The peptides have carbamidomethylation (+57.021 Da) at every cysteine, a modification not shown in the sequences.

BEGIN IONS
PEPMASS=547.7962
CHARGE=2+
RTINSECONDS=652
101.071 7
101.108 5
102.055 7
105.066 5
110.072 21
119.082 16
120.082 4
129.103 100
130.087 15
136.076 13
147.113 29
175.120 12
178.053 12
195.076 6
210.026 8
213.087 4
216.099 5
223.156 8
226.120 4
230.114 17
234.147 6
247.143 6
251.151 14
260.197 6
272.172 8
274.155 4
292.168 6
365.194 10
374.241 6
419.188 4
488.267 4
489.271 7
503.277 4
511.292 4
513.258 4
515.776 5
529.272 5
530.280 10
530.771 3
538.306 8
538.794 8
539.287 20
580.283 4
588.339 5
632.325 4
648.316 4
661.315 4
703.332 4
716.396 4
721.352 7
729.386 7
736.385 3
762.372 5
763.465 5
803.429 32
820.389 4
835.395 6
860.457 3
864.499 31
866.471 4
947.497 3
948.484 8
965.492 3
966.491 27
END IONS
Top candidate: KYSQVDNLK
Assignment confidence: 0.99
Molecular formula: C48H79N13O16
Calculated mass: 1093.5768 Da
Precursor mass error: +1.0 ppm
Explained intensity: 50%
Bonds covered: 8 of 8
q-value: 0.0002
Taxon: Mus musculus
Stretches of unproven order: none
Peak labels: 129.103 [y1-H2O]; 803.429 [y7]; 147.113 [y1]; 966.491 [y8]; 539.287 [prec-NH3²⁺]; 130.087 [y1-NH3]; 136.076 [imm. Y]; 948.484 [b8]; 538.794 [prec-H2O²⁺]; 489.271 [y4]; 101.071 [imm. Q]; 721.352 [b6]; 835.395 [b7]; 260.197 [y2]; 374.241 [y3]; 292.168 [b2]; 588.339 [y5]; 101.108 [a1]; 716.396 [y6]; 274.155 [b2-H2O]

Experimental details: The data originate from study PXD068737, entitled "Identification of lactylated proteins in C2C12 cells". Species sampled: Mus musculus. The sample: strain: C2C12; material: cells; treatment: lactate; dose: 50 mM; extract: anti-lactyl-lysine immunoprecipitation. The digest was prepared with trypsin. Measured on Orbitrap Exploris 480 (HCD).